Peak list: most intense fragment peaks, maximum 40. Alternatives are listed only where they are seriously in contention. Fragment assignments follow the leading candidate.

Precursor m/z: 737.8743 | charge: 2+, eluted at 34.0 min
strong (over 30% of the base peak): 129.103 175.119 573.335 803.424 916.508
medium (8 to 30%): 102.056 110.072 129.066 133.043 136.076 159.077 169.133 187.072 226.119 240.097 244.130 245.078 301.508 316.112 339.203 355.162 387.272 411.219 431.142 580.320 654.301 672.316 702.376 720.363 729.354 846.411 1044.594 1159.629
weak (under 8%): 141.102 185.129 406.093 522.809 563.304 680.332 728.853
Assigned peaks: 102.056 = imm E; 159.077 = a(2); 175.119 = y(1); 187.072 = b(2); 244.130 = internal-DK; 245.078 = internal-ED; 316.112 = b(3); 387.272 = y(3); 431.142 = b(4); 522.809 = y(9)++; 573.335 = y(5); 580.320 = y(10)++; 654.301 = b(6)-H2O; 672.316 = b(6); 702.376 = y(6); 729.354 = precursor-NH3++; 803.424 = y(7); 916.508 = y(8); 1044.594 = y(9); 1159.629 = y(10)
First choice: DAEDKLTEGELVR (prob. 99%)
PTMs: none
Calculated monoisotopic mass: 1473.7311 Da
Precursor mass error: +2.0 ppm
Protein match: Putative cytochrome P450 (cyp881, Q70AR9)
Position in protein: 231-243
Species: Streptomyces peucetius
Stretches of unproven order: D1-A2, G9-E10, L11-V12

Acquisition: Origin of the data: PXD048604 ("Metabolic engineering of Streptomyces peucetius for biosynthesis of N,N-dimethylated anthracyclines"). The sample under study is from Streptomyces peucetius subsp. caesius. Peptides were generated by digestion with trypsin. Acquired on Q Exactive HF with HCD.